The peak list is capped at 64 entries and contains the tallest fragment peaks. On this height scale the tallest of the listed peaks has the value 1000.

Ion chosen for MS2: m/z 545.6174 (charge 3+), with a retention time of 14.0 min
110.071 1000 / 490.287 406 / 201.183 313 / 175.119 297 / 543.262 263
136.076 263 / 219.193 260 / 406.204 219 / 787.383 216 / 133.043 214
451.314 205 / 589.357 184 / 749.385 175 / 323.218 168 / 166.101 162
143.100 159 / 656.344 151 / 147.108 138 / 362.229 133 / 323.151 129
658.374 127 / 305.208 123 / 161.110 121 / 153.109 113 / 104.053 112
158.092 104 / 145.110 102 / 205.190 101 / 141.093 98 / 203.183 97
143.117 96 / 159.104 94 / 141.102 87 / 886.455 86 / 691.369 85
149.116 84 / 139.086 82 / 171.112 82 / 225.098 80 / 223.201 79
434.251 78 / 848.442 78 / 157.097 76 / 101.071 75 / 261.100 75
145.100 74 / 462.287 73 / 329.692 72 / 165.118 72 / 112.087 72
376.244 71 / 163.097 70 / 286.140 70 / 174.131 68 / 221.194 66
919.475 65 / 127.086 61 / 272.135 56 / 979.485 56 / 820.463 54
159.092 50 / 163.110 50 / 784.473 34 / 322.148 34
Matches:
1) (+304.21)-GQVC(+57.02)VMIHSGSR | 99%
Theoretical neutral mass: 1633.8335 Da; Precursor mass error: -1.9 ppm; Share of listed intensity explained: 48%; Backbone bonds with an ion: 9 of 11; Precursor neutral mass: 1633.830 Da; Order not shown by the fragments: S9-S11
Fragment ions: {"175.119": "y1", "406.204": "y4", "543.262": "y5", "272.135": "y5(2+)", "656.344": "y6", "787.383": "y7", "886.455": "y8", "362.229": "b1", "490.287": "b2", "589.357": "b3", "749.385": "b4", "848.442": "b5", "979.485": "b6", "158.092": "y1-NH3", "462.287": "a2", "820.463": "a5", "225.098": "internal HS", "101.071": "immonium Q", "104.053": "immonium M", "110.071": "immonium H", "112.087": "immonium R-NH3", "133.043": "immonium C(cam)"}

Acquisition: The digestion used trypsin. The experiment used Q Exactive as its mass spectrometer.